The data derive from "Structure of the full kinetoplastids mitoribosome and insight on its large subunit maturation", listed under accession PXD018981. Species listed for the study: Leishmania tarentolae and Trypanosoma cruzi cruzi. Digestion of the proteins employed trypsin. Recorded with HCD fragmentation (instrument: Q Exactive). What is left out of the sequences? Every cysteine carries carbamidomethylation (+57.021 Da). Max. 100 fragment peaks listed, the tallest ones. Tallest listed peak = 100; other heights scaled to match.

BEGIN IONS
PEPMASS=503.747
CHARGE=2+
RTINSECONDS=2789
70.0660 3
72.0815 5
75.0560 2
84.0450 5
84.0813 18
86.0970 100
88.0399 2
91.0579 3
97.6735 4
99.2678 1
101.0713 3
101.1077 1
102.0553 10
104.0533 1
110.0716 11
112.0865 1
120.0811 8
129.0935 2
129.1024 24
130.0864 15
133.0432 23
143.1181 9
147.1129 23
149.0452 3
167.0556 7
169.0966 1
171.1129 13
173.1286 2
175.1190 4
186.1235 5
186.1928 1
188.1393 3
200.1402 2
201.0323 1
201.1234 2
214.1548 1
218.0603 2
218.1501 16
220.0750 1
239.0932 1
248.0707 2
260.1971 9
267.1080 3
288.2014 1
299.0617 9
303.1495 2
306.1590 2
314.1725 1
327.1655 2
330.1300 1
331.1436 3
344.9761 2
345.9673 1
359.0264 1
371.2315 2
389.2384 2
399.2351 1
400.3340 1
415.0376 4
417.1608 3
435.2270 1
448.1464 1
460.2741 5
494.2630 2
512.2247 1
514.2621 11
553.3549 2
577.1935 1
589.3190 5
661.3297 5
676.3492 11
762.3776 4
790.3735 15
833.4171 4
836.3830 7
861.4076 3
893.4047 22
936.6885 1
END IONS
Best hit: LGCSVDDLK (0.99)
Modified residues: only the fixed ones
Molecular formula: C41H71N11O16S
Cleavages seen: 6 of 8
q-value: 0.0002
Observed mass: 1005.479 Da
Stretches of unproven order: V5-D7
Identified fragments: 147.1129 y1; 260.1971 y2; 589.3190 y5; 676.3492 y6; 836.3830 y7; 893.4047 y8; 171.1129 b2; 331.1436 b3; 129.1024 y1-H2O; 130.0864 y1-NH3; 143.1181 a2; 303.1495 a3; 218.0603 internal-GC; 220.0750 internal-CS-CO; 248.0707 internal-CS; 330.1300 internal-VDD; 417.1608 internal-SVDD; 72.0815 imm(V); 84.0813 imm(K-NH3); 86.0970 imm(L/I); 88.0399 imm(D); 101.1077 imm(K); 133.0432 imm(C(cam))
Likely also present: RLEDFEAK, charge 2, m/z 504.26; its peaks: 218.1501 y2; 399.2351 b3; 494.2630 y4; 514.2621 b4; 661.3297 b5; 790.3735 b6; 861.4076 b7